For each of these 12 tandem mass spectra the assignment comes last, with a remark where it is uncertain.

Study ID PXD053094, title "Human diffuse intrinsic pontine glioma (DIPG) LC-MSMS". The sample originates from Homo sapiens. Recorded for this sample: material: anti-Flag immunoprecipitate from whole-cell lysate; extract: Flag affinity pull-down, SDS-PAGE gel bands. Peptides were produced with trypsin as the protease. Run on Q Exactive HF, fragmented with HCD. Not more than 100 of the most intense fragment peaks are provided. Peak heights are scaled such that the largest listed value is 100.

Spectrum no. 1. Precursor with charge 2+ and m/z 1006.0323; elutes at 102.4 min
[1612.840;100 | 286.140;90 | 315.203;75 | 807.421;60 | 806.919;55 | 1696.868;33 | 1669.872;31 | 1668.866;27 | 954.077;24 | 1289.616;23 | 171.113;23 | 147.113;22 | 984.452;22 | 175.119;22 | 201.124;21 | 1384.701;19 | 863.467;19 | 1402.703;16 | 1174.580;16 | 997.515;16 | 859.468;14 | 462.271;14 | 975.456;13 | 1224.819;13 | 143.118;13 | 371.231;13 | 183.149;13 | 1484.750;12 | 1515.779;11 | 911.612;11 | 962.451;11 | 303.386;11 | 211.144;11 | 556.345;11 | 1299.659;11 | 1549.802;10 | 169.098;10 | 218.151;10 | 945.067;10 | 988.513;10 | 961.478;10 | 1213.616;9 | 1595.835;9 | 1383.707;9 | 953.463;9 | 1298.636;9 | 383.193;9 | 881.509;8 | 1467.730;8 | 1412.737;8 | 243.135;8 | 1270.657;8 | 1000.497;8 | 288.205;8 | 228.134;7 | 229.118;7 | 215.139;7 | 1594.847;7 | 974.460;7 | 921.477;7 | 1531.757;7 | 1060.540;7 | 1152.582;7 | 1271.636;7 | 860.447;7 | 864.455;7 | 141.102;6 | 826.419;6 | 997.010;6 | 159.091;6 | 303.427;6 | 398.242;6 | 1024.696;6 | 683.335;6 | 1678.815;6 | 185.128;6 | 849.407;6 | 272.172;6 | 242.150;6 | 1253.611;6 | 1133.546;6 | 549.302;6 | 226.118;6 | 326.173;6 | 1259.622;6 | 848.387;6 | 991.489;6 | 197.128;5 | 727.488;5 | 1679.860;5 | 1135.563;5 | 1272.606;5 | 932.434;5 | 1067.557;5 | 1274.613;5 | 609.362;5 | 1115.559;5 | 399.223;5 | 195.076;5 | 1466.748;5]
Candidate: no reliable match
Precursor neutral mass: 2010.050 Da

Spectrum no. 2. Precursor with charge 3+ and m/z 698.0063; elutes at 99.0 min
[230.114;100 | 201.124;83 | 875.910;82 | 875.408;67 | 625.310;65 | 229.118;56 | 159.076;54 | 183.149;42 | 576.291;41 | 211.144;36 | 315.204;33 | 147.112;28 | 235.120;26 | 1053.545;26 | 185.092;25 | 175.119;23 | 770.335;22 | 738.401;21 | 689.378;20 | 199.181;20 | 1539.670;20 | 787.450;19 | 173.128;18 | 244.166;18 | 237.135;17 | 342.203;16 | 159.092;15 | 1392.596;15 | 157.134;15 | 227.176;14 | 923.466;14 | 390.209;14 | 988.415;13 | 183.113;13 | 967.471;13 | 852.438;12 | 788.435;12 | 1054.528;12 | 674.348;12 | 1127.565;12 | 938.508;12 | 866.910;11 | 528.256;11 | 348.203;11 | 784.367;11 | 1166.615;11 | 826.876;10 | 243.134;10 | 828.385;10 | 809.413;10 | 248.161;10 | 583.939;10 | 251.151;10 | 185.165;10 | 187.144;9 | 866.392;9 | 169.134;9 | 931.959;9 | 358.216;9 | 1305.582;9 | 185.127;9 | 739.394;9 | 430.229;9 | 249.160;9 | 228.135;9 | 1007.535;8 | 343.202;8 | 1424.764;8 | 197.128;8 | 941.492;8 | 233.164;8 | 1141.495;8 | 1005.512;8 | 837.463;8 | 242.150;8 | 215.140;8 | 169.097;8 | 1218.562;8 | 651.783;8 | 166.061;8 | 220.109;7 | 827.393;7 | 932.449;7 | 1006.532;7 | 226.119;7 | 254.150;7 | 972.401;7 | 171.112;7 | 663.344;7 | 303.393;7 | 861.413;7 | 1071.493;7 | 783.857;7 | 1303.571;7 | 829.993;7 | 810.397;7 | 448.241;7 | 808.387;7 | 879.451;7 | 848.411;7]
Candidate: SAALPIFSSFVSNWDEATK with a sodium ion in place of a proton (+21.982 Da) (unlocalised)
Estimated probability: 90%
Precursor neutral mass: 2090.997 Da
Peaks accounted for: 147.11 [y1], 159.08 [b2], 159.09 [imm. W], 230.11 [b3], 248.16 [y2], 315.20 [a4], 343.20 [b4], 358.22 [internal-PIF], 430.23 [y4-H2O], 448.24 [y4], 770.34 [y13++], 787.45 [b8], 826.88 [y14++], 866.39 [y15-H2O++], 866.91 [y15-NH3++], 875.41 [y15++], 875.91 [y15++ isotope], 931.96 [y16++], 967.47 [y17++], 972.40 [y8], 1071.49 [y9], 1218.56 [y10], 1305.58 [y11], 1392.60 [y12], 1539.67 [y13]

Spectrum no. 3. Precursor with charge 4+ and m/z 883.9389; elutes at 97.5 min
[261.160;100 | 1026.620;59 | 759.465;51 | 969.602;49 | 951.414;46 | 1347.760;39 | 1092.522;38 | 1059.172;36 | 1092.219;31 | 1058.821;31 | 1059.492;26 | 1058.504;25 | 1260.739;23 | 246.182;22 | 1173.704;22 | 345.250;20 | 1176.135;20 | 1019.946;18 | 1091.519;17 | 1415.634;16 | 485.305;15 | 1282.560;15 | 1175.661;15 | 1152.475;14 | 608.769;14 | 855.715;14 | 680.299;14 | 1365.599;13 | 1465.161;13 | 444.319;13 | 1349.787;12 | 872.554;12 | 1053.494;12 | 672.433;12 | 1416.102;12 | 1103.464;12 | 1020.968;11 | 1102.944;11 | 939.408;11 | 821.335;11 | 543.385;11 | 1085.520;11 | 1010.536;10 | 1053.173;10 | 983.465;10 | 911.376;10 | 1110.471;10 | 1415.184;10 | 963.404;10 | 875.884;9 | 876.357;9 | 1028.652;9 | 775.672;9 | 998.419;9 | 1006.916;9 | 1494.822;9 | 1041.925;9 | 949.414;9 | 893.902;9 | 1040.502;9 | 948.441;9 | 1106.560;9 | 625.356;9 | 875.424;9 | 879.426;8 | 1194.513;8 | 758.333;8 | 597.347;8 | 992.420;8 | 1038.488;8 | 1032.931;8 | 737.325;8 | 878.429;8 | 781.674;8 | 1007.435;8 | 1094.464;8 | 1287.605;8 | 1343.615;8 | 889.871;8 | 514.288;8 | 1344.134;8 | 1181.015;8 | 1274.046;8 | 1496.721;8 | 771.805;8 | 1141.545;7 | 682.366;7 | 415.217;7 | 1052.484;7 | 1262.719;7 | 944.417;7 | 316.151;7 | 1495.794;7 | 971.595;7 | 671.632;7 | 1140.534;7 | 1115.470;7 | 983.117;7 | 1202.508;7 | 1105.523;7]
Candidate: LFVGGLNFNTDEQALEDHFSSFGPISEVVVVK with a potassium ion in place of a proton (+37.956 Da); the site is not settled
Estimated probability: 90%
Precursor neutral mass: 3531.726 Da
Peaks accounted for: 246.18 [y2], 261.16 [b2], 316.15 [internal-SEV], 345.25 [y3], 415.22 [internal-SEVV], 444.32 [y4], 485.31 [y9++], 543.39 [y5], 625.36 [internal-PISEVV], 672.43 [y6], 759.47 [y7], 872.55 [y8], 879.43 [parent-H2O++++], 969.60 [y9], 1019.95 [b18++], 1026.62 [y10], 1058.50 [y29+++], 1091.52 [y30+++], 1140.53 [y31+++], 1173.70 [y11], 1260.74 [y12], 1274.05 [b23-NH3++], 1282.56 [b23++], 1347.76 [y13], 1465.16 [y26-NH3++], 1494.82 [y14]

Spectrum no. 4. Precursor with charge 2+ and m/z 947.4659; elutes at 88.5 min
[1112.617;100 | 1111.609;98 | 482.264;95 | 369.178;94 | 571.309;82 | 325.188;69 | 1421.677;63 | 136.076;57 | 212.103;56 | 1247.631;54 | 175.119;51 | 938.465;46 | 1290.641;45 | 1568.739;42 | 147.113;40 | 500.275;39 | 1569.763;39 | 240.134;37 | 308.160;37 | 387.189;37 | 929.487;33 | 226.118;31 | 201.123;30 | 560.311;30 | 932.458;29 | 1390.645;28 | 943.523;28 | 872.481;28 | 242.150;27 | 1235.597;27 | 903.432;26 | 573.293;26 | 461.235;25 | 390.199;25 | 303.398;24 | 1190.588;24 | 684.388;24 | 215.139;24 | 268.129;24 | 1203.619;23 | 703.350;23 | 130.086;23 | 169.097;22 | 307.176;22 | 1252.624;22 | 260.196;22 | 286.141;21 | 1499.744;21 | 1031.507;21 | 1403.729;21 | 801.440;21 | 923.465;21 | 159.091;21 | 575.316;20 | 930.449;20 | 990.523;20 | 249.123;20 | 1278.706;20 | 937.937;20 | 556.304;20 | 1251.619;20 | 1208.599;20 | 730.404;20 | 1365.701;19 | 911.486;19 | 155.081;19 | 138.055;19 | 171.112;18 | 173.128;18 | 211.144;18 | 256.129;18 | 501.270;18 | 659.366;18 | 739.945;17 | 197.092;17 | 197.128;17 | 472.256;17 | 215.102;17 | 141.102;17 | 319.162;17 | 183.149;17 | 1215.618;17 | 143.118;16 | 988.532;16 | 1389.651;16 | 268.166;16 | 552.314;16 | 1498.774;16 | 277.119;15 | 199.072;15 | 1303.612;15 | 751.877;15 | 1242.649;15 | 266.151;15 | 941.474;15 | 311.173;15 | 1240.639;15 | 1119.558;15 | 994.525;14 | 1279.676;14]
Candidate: NPLFC[Propionamide]GAENTSLWELK picked at isotope +1
Estimated probability: 99%
Monoisotopic mass: 1891.9138 Da
Precursor neutral mass: 1892.917 Da (M+1 peak)
Order not shown by the fragments: N1-P2, N9-L12, W13-E14
Peaks accounted for: 130.09 [y1-NH3], 147.11 [y1], 159.09 [imm. W], 212.10 [b2], 260.20 [y2], 307.18 [b3-H2O], 308.16 [b3-NH3], 325.19 [b3], 472.26 [b4], 575.32 [y4], 938.47 [parent-NH3++], 990.52 [y8], 1119.56 [y9], 1190.59 [y10], 1247.63 [y11], 1421.68 [y12], 1568.74 [y13]

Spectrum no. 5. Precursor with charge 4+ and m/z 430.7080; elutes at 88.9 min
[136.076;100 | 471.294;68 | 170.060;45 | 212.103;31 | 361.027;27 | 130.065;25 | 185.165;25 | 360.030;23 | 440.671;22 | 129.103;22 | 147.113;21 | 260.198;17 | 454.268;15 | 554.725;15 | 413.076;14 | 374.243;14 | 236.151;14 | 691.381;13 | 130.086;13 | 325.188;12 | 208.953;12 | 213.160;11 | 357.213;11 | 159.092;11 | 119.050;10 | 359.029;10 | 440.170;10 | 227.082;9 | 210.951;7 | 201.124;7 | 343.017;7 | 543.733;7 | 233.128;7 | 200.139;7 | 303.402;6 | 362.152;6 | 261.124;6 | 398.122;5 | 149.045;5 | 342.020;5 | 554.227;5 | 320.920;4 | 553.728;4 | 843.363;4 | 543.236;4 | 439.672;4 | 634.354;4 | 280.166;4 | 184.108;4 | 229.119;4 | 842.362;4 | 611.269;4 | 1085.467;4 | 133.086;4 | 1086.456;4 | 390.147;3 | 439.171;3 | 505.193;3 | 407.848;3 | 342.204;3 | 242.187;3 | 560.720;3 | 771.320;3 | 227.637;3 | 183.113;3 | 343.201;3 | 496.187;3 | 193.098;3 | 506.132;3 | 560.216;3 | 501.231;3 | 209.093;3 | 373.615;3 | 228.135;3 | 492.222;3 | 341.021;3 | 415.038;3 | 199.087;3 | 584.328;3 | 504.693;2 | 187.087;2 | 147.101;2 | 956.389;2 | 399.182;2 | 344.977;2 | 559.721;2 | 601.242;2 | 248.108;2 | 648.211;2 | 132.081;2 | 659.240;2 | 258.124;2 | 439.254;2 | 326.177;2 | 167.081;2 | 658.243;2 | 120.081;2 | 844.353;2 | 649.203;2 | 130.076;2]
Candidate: unknown
Precursor neutral mass: 1718.803 Da

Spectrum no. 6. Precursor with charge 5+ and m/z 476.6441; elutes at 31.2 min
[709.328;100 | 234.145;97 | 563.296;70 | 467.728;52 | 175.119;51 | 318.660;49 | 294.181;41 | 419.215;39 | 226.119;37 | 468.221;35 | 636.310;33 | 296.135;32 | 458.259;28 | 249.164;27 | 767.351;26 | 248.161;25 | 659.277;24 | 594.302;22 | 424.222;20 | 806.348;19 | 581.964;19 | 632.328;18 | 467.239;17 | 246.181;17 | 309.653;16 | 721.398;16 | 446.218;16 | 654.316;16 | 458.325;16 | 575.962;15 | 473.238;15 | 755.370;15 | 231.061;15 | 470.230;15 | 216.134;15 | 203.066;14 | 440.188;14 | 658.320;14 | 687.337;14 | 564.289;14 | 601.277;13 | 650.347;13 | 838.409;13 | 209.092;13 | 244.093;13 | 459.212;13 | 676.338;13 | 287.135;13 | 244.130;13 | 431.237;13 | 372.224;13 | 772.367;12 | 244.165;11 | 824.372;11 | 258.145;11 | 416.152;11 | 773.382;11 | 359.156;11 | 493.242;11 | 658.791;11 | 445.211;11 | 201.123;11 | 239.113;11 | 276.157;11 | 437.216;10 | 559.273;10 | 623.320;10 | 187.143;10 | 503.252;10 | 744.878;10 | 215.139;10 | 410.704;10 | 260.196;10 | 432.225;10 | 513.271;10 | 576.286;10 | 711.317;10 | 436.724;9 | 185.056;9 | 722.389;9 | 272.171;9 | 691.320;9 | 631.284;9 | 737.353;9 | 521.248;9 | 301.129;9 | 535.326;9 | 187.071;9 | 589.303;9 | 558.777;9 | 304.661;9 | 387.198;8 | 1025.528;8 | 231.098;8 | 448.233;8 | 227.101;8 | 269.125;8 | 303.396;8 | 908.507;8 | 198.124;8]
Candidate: [Carbamidomethyl]-THKPDPGTPQHTSSRPPEPQK
Estimated probability: 35%
Precursor neutral mass: 2378.184 Da
Peaks accounted for: 258.15 [y2-NH3], 296.14 [b2], 309.65 [b5-H2O++], 318.66 [b5++], 372.22 [y3], 437.22 [b8-H2O++], 446.22 [b8++], 473.24 [parent-NH3^5], 513.27 [y9++], 558.78 [b10++], 581.96 [y16+++], 623.32 [y11-H2O++], 632.33 [y11++], 636.31 [b5], 687.34 [y12-H2O++], 744.88 [y13++], 772.37 [b7-H2O], 1025.53 [y9]

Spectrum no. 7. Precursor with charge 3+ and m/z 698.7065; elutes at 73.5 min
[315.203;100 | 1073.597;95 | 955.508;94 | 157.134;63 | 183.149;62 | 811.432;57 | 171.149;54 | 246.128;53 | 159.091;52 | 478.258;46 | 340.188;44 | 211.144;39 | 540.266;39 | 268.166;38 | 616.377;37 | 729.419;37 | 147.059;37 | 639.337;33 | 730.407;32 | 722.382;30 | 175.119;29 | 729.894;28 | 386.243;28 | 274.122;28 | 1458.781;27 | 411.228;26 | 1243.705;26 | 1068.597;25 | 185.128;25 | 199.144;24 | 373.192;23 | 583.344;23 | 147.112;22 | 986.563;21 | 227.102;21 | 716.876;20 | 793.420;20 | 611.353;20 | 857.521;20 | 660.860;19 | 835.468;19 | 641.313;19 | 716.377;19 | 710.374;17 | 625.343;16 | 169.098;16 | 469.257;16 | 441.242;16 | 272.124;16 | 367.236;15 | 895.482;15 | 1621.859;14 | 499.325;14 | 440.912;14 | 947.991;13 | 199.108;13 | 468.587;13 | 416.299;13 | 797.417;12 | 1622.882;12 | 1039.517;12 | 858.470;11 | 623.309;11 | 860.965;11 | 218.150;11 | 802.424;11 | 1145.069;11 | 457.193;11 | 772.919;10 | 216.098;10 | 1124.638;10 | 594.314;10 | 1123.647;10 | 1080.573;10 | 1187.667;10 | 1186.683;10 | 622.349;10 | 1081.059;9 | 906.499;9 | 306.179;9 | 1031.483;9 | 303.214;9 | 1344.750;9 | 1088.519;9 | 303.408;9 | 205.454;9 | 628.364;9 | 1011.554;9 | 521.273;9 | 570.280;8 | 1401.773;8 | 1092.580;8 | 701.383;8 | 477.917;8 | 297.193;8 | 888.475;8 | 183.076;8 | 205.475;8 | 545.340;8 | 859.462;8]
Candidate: VVC[Propionamide]VYGGTGISEQIAELKR picked at isotope +1
Estimated probability: 99%
Monoisotopic mass: 2092.0987 Da
Precursor neutral mass: 2093.098 Da (M+1 peak)
Order not shown by the fragments: Q13-I14
Peaks accounted for: 171.15 [a2], 175.12 [y1], 199.14 [b2], 216.10 [internal-GGT], 303.21 [y2], 373.19 [b3], 416.30 [y3], 545.34 [y4], 616.38 [y5], 622.35 [y11++], 701.38 [y13++], 729.89 [y14++], 802.42 [y15-H2O++], 811.43 [y15++], 857.52 [y7], 860.97 [y16++], 947.99 [y17++], 986.56 [y8], 1073.60 [y9], 1186.68 [y10], 1243.71 [y11], 1344.75 [y12], 1401.77 [y13], 1458.78 [y14], 1621.86 [y15]

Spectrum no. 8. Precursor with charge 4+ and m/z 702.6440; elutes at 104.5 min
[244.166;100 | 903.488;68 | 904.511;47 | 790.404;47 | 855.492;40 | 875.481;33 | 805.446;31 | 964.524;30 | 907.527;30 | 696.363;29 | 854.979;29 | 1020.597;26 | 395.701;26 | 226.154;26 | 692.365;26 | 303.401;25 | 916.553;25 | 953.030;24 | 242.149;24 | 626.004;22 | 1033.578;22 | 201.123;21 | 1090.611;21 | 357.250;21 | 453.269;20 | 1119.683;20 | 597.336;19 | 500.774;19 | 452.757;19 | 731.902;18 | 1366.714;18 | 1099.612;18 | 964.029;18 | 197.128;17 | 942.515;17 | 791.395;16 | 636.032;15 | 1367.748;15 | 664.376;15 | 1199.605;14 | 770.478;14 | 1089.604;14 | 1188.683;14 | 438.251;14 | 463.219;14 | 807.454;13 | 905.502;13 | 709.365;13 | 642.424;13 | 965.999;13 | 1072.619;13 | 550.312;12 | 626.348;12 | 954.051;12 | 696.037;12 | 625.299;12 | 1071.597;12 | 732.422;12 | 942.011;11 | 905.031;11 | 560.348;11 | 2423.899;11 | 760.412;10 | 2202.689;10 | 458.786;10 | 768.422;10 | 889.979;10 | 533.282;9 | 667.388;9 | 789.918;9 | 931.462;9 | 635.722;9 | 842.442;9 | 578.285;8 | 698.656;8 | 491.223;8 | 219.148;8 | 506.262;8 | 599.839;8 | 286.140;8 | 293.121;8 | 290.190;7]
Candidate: ALGLGVEQLPVVFEDVVLHQATILPK with a sodium ion in place of a proton (+21.982 Da) (unlocalised)
Estimated probability: 90%
Precursor neutral mass: 2806.547 Da
Peaks accounted for: 226.15 [y2-H2O], 242.15 [b3], 244.17 [y2], 357.25 [y3], 560.35 [y10++], 642.42 [y6], 667.39 [y12++], 731.90 [y13++], 770.48 [y7], 790.40 [b8], 805.45 [y14++], 854.98 [y15++], 903.49 [b9], 904.51 [y16++], 907.53 [y8], 953.03 [y17++], 1099.61 [b11], 1119.68 [y10]

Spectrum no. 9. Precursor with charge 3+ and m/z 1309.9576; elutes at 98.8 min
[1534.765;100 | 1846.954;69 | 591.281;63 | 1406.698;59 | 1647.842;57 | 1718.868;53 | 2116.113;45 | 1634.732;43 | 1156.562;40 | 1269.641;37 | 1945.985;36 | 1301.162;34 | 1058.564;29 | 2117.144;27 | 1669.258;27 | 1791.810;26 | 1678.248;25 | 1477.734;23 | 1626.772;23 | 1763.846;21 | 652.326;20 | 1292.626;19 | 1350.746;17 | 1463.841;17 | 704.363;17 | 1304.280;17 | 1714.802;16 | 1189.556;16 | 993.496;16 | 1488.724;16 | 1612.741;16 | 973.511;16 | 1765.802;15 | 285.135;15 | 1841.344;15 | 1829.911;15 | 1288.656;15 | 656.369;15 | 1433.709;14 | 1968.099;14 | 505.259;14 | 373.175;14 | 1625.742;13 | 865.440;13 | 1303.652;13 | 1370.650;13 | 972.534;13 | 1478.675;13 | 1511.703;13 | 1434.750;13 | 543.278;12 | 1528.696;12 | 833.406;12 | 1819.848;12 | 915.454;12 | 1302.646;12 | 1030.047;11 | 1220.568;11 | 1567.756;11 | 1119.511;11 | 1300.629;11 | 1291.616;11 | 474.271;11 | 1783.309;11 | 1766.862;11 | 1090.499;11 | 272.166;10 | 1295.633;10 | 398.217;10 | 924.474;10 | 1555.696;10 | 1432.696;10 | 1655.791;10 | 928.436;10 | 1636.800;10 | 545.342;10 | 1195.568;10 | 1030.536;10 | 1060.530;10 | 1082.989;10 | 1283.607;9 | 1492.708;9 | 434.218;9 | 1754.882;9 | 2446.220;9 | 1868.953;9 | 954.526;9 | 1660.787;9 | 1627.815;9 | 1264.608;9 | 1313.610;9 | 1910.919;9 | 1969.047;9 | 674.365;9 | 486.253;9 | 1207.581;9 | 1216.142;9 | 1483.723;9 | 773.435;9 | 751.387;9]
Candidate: VFVGGLSPDTSEEQIKEYFGAFGEIENIELPMDTK and a potassium ion in place of a proton (+37.956 Da), position not fixed by the fragments
Estimated probability: 40%
Precursor neutral mass: 3926.851 Da
Peaks accounted for: 591.28 [y5], 704.36 [y6], 833.41 [y7], 1060.53 [b11], 1082.99 [b19++], 1220.57 [b22++], 1302.65 [y11], 1303.65 [y11 isotope], 1304.28 [parent-NH3+++], 1488.72 [y13], 1528.70 [y26++], 1612.74 [b29++], 1625.74 [y28-H2O++], 1634.73 [y28++], 1669.26 [b30++], 1678.25 [y29++], 1763.85 [y16], 1783.31 [b32++], 1791.81 [y32++], 1841.34 [y33++], 1910.92 [y17]

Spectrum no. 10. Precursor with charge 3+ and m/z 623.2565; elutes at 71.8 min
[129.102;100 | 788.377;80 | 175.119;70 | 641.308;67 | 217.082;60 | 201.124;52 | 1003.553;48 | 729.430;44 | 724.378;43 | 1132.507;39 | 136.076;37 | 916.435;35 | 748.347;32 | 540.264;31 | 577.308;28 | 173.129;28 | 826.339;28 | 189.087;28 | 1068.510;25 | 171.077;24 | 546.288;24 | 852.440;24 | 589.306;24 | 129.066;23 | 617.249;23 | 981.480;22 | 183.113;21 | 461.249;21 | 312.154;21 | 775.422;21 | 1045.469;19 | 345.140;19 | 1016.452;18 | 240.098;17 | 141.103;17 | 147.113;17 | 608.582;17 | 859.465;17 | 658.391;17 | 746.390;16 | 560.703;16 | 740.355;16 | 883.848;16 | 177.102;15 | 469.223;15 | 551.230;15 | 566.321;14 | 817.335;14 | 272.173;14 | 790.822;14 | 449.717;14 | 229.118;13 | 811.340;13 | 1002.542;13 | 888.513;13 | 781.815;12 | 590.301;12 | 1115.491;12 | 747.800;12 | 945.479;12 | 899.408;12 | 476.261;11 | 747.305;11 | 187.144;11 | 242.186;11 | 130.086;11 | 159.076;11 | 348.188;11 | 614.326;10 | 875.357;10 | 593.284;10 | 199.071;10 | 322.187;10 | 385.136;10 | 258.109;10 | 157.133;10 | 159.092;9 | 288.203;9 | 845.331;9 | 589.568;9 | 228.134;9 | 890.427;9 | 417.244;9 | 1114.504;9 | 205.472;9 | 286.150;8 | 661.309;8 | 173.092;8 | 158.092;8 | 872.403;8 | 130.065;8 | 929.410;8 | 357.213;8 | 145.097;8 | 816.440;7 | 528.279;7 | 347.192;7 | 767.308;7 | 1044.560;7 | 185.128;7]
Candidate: TDASSASSFLDSDELER plus a calcium ion in place of two protons (+37.947 Da), site not determined
Estimated probability: 90%
Precursor neutral mass: 1866.748 Da
Peaks accounted for: 158.09 [y1-NH3], 175.12 [y1], 189.09 [a2], 199.07 [b2-H2O], 217.08 [b2], 286.15 [y2-H2O], 348.19 [internal-SFL], 417.24 [y3], 528.28 [y4-H2O], 546.29 [y4], 551.23 [y15+++], 589.57 [y16+++], 617.25 [parent-H2O+++], 661.31 [y5], 747.31 [y13++], 747.80 [y13++ isotope], 748.35 [y6], 781.82 [y14-H2O++], 790.82 [y14++], 817.34 [y15-H2O++], 826.34 [y15++], 883.85 [y16++]

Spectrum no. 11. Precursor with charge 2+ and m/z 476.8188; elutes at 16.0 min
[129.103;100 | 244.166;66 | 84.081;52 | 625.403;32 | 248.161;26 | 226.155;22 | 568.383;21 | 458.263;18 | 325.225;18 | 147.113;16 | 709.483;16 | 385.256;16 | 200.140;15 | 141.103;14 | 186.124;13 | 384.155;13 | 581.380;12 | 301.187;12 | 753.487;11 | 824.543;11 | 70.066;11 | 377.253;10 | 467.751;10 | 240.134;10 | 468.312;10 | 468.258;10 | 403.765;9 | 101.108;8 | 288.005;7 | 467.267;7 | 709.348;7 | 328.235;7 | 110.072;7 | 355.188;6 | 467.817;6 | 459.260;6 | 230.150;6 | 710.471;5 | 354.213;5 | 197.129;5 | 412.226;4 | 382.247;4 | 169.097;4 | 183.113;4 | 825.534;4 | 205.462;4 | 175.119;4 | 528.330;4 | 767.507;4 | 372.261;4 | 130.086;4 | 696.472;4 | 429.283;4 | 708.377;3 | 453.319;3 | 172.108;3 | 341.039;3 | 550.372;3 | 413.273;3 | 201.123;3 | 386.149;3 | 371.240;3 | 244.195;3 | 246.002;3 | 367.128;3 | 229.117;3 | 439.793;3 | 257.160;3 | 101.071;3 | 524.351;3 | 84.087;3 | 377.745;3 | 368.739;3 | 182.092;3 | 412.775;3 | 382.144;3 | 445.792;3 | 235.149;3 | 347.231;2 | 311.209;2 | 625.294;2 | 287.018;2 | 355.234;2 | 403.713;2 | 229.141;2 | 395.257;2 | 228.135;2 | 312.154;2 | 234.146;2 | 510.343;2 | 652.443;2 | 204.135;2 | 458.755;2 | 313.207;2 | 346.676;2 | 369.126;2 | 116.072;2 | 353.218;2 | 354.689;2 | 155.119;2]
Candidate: unknown
Precursor neutral mass: 951.623 Da

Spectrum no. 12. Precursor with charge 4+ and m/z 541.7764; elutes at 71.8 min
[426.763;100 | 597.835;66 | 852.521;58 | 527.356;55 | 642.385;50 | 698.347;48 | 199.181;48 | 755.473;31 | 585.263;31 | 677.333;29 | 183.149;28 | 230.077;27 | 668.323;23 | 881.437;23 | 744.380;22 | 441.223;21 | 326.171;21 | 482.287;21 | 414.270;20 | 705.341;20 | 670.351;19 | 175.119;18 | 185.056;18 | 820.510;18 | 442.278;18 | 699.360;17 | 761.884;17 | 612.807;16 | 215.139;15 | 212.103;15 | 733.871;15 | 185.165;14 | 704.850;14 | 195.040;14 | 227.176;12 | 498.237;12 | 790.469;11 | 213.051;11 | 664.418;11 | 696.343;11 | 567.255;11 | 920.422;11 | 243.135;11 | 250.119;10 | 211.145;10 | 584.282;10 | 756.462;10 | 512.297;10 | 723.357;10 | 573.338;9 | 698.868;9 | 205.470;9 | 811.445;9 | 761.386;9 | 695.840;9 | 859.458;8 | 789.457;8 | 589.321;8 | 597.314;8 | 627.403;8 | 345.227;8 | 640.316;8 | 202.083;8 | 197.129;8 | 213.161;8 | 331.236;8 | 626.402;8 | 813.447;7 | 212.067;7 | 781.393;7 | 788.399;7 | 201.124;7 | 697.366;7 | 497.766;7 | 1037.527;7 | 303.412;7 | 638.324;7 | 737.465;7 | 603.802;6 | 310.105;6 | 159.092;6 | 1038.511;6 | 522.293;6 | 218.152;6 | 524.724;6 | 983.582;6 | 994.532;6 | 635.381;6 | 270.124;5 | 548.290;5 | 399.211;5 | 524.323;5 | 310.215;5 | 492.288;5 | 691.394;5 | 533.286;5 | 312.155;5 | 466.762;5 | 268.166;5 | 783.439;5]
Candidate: RPEN[Deamidated]SLLEETLHFDHAVR
Estimated probability: 90%
Monoisotopic mass: 2163.0709 Da
Precursor error: +2.6 ppm
Precursor neutral mass: 2163.076 Da
Order not shown by the fragments: R1-N4, A16-V17
Peaks accounted for: 175.12 [y1], 345.23 [y3], 441.22 [y7++], 482.29 [y4], 497.77 [y8++], 498.24 [b4], 548.29 [y9++], 567.26 [b5-H2O], 585.26 [b5], 597.31 [y5], 603.80 [y10-H2O++], 612.81 [y10++], 668.32 [y11-H2O++], 670.35 [a6], 677.33 [y11++], 698.35 [b6], 733.87 [y12++], 744.38 [y6], 783.44 [a7], 811.45 [b7], 881.44 [y7], 994.53 [y8]